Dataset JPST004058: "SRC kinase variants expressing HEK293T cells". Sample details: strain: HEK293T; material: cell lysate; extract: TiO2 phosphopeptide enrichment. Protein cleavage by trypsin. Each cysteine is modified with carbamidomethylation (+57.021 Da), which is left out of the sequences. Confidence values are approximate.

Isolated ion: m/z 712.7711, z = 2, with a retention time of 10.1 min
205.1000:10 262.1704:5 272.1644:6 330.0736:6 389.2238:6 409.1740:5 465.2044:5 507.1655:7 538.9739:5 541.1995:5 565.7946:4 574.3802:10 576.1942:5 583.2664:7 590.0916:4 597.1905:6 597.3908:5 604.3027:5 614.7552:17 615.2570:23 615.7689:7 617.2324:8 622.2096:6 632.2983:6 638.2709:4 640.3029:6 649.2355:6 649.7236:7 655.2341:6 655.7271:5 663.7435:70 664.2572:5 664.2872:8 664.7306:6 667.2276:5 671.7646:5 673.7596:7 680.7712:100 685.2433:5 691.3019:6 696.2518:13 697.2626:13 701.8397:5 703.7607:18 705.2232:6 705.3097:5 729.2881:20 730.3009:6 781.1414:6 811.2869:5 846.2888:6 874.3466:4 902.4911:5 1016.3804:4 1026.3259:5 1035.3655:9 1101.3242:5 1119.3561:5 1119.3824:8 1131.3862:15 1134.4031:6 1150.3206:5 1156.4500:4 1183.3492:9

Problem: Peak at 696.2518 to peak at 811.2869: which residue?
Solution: They sit 115.0351 apart, and that matches aspartate (D) (residue mass 115.0269).

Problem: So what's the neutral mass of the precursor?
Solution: 1423.528 Da, obtained as 2 × (m/z − 1.00728).

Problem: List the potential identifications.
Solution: KIY(+79.97)EDGDDDM(+15.99)K 0.99

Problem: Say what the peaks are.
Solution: 409.1740 y(3) | 696.2518 y(6) | 811.2869 y(7) | 1183.3492 y(9) | 729.2881 b(5) | 1016.3804 b(8) | 1131.3862 b(9) | 507.1655 y(4)-NH3 | 622.2096 y(5)-NH3 | 1119.3561 y(9)-CH4SO | 680.7712 parent-CH4SO++ | 703.7607 parent-H2O++

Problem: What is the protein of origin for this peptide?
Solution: Calcyclin-binding protein (CACYBP, Q9HB71), residues 197 to 207.

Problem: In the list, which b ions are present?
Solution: b5, b8 and b9.